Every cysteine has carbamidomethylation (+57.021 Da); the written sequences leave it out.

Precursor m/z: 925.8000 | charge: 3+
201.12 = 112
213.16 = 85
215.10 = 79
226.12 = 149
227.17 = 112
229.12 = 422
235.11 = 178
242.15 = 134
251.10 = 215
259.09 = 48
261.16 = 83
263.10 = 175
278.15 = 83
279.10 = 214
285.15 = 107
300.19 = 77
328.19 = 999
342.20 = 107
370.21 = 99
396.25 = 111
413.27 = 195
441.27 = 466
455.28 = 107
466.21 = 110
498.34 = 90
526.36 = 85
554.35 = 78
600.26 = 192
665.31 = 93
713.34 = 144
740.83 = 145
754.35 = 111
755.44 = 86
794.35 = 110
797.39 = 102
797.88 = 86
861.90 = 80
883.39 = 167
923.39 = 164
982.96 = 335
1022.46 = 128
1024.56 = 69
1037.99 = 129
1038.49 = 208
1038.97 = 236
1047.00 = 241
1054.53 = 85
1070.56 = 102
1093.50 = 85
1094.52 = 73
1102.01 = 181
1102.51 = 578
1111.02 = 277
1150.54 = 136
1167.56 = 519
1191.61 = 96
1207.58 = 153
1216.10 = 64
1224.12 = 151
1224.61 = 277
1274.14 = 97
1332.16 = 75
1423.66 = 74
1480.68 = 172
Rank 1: IDVLLQQIEELGSEGKVEEAQGMMK selected as M+1
Conf.: 0.90
Formula: C118H200N30O42S2; Monoisotopic mass: 2773.3878 Da; Explained intensity: 64%; Cleavages seen: 17 of 24; Protein match: Luc7-like protein 3 (LUC7L3, O95232); Position in protein: 136-160; Protein's organism: Homo sapiens
Matched peaks:
| m/z | ion |
|---|---|
| 328.19 | b3 |
| 1102.51 | y20-NH3²⁺ |
| 1167.56 | y21²⁺ |
| 441.27 | b4 |
| 229.12 | b2 |
| 982.96 | y18²⁺ |
| 1111.02 | y20²⁺ |
| 1047.00 | y19²⁺ |
| 1038.49 | y19-NH3²⁺ |
| 413.27 | a4 |
| 1102.01 | y20-H2O²⁺ |
| 1480.68 | y14 |
| 923.39 | y8 |
| 1207.58 | y11 |
| 740.83 | y14²⁺ |
| 242.15 | internal LQ |
| 1037.99 | y19-H2O²⁺ |
| 1022.46 | y9 |
| 227.17 | internal LL |
| 201.12 | a2 |
| 466.21 | y4 |
| 794.35 | y7 |
| 797.39 | y15²⁺ |
| 370.21 | internal LQQ |
| 665.31 | y6 |
| 526.36 | a5 |
| 213.16 | internal VL |
| 278.15 | y2 |
| 861.90 | y16²⁺ |
| 215.10 | internal DV |
| 554.35 | b5 |
| 300.19 | a3 |
| 1423.66 | y13 |
| 259.09 | internal EE |

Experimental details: Origin (species): Homo sapiens. Sample details: material: glioblastoma cell line cells. MS/MS fragmentation: HCD.